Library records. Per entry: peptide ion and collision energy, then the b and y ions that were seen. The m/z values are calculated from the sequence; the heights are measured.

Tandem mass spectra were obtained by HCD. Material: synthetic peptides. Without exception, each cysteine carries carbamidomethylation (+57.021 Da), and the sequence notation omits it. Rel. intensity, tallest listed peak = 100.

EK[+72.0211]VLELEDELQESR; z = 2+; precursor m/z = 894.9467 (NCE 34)
175.119   78 [y1+]
262.151   29 [y2+]
330.166   100 [b2+]
391.194   19 [y3+]
429.234   62 [b3+]
519.252   12 [y4+]
632.336   19 [y5+]
761.379   47 [y6+]
876.406   64 [y7+]
1005.448   70 [y8+]
1118.532   90 [y9+]
1247.575   76 [y10+]
1360.659   89 [y11+]
1459.728   50 [y12+]

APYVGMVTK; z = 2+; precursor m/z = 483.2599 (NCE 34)
147.113   30 [y1+]
169.097   41 [b2+]
248.160   41 [y2+]
332.160   15 [b3+]
347.229   19 [y3+]
431.229   4 [b4+]
447.741   51 [y8++]
478.269   8 [y4+]
488.250   5 [b5+]
535.291   64 [y5+]
619.291   3 [b6+]
634.359   86 [y6+]
797.423   100 [y7+]
894.475   10 [y8+]

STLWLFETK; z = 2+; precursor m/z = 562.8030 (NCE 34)
147.113   24 [y1+]
189.087   32 [b2+]
248.160   57 [y2+]
302.171   6 [b3+]
377.203   21 [y3+]
488.250   11 [b4+]
524.271   68 [y4+]
601.334   3 [b5+]
637.356   94 [y5+]
823.435   100 [y6+]
936.519   38 [y7+]

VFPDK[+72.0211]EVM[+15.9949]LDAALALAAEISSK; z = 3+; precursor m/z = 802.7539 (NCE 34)
147.113   41 [y1+]
234.145   34 [y2+]
247.144   55 [b2+]
282.155   24 [y5++]
321.177   74 [y3+]
434.261   47 [y4+]
517.747   26 [b8++]
563.304   24 [y5+]
631.802   17 [b10++]
634.341   75 [y6+]
659.340   17 [b5+]
667.321   30 [b11++]
702.839   18 [b12++]
705.378   89 [y7+]
818.462   100 [y8+]
887.451   44 [b7+]
889.499   77 [y9+]
1002.583   29 [y10+]
1034.486   29 [b8+]
1404.672   22 [b12+]